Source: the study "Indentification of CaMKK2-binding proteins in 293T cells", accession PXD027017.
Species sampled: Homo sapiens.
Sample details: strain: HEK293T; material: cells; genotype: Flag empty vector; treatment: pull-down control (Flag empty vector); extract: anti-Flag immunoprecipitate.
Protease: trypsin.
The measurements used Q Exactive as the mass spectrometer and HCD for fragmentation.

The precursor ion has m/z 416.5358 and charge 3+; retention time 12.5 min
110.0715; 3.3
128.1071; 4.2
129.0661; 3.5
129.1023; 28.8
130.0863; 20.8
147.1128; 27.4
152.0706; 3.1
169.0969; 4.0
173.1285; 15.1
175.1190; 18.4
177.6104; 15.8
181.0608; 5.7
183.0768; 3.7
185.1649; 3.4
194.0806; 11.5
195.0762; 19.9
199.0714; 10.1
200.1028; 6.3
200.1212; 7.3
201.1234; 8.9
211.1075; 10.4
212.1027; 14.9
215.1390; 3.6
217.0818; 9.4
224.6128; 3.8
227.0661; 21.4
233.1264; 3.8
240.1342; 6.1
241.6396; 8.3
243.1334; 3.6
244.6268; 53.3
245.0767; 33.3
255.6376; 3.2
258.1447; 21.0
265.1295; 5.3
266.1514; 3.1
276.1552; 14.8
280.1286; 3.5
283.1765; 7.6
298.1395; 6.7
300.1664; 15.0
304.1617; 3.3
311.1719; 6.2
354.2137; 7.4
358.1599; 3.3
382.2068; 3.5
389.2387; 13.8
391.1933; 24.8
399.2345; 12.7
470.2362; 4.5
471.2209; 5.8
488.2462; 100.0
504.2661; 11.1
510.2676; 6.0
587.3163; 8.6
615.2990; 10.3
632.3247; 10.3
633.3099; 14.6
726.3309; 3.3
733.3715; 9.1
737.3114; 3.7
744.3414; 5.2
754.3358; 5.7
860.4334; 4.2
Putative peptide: AQM[Carbamidomethyl]VQEDLEK, tentative; or [Carbamidomethyl]-AQMVQEDLEK, doubtful
The peaks do not settle the modification site.
Observed mass: 1246.586 Da
Fragment ions (best match): 129.1023 -> y1-H2O+ | 147.1128 -> y1+ | 258.1447 -> y2-H2O+ | 130.0863 -> y1-NH3+ | 276.1552 -> y2+ | 633.3099 -> y5+ | 389.2387 -> y3+ | 504.2661 -> y4+ | 200.1028 -> b2+ | 744.3414 -> b6+ | 860.4334 -> y7+ | 183.0768 -> b2-NH3+ | 358.1599 -> internal EDL